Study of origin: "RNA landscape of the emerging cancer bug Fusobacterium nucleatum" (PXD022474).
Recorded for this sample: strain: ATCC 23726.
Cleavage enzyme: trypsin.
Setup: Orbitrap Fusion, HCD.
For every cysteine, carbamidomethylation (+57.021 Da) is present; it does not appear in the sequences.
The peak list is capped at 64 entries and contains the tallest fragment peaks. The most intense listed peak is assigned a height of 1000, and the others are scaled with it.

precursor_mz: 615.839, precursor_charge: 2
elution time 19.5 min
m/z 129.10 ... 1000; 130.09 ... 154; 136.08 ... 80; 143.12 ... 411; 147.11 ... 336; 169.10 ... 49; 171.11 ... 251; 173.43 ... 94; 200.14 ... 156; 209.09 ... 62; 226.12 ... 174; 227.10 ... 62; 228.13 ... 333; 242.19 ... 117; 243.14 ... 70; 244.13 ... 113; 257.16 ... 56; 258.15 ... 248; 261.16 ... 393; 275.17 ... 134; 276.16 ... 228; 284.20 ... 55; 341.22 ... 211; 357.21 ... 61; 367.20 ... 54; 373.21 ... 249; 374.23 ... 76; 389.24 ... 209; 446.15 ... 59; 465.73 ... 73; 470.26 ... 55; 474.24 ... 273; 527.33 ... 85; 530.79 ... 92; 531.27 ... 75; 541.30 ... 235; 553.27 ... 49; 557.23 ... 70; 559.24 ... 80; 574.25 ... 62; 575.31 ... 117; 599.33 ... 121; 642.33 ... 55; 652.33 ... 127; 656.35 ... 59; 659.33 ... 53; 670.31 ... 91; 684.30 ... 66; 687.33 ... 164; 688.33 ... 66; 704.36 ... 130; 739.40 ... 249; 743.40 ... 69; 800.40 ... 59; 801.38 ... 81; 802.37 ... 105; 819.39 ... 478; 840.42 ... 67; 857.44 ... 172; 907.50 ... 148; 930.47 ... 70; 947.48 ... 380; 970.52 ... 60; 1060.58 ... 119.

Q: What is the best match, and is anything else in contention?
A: GIIKDESNINK (99%)

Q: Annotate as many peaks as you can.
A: 129.10 = y1-H2O, 819.39 = y7, 143.12 = a2, 261.16 = y2, 947.48 = y8, 147.11 = y1, 228.13 = internal NI, 474.24 = y8^2, 171.11 = b2, 857.44 = b8, 687.33 = y6-NH3, 200.14 = internal NI-CO, 130.09 = y1-NH3, 704.36 = y6, 1060.58 = y9, 575.31 = y5, 242.19 = internal IK, 244.13 = y2-NH3, 802.37 = y7-NH3, 530.79 = y9^2, 527.33 = b5, 801.38 = y7-H2O, 465.73 = y8-NH3^2, 930.47 = y8-NH3, 743.40 = b7, 840.42 = b8-NH3, 357.21 = y3-NH3, 970.52 = b9, 446.15 = internal DESN, 284.20 = b3

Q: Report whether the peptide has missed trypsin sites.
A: Missed cleavage count: 1; located after K4.

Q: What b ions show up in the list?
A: b2, b3, b5, b7, b8 and b9.

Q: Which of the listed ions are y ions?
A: y1, y2, y5, y6, y7, y8 and y9.

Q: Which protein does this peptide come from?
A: DNA replication and repair protein RecF (recF, D5RE76), residues 359 to 369.